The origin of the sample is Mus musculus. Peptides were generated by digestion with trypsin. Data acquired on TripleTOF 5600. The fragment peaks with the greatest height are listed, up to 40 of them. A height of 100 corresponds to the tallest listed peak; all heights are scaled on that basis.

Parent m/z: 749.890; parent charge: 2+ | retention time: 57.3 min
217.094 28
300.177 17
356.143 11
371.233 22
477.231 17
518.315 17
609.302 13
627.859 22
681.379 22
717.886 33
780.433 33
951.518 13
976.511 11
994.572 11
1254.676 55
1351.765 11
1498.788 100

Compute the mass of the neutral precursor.
Evaluating 2 × (m/z − 1.00728) gives 1497.765 Da.

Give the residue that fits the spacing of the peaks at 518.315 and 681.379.
Gap 163.064: tyrosine (Y), residue mass 163.063.

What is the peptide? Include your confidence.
{"M[Oxidation]PPYTIVYFPVR": 0.99}

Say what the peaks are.
371.233 y3+, 518.315 y4+, 627.859 y10++, 681.379 y5+, 780.433 y6+, 994.572 y8+, 1254.676 y10+, 1351.765 y11+, 1498.788 parent+

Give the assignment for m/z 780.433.
Ion: y6+. m/z: 780.433. Corresponds to the last 6 residues (VYFPVR), charge 1+.